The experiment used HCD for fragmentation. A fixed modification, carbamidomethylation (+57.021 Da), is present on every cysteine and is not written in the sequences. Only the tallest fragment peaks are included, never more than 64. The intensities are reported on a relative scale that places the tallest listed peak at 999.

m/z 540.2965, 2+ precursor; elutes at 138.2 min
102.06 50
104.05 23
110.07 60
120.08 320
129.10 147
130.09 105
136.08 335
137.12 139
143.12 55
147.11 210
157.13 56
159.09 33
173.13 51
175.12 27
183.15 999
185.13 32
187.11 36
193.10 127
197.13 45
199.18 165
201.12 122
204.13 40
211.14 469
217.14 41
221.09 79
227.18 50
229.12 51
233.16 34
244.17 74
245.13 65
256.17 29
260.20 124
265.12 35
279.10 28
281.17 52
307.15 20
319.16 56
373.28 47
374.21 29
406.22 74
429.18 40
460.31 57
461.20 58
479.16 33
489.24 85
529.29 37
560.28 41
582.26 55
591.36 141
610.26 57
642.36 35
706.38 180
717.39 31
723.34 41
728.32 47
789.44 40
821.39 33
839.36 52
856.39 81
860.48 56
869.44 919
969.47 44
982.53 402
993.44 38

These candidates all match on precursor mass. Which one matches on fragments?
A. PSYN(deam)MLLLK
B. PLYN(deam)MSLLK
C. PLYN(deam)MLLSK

B; PLYN(deam)MSLLK. Matched b and y ions by option: 4 for A, 11 for B and 9 for C.

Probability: 0.99
Fragment annotation:
  147.11 y1
  260.20 y2
  373.28 y3
  460.31 y4
  591.36 y5
  706.38 y6
  869.44 y7
  982.53 y8
  211.14 b2
  374.21 b3
  489.24 b4
  129.10 y1-H2O
  130.09 y1-NH3
  183.15 a2
  173.13 internal SL-CO
  199.18 internal LL-CO
  201.12 internal SL
  227.18 internal LL
  279.10 internal YN(deam)
  104.05 M immonium
  136.08 Y immonium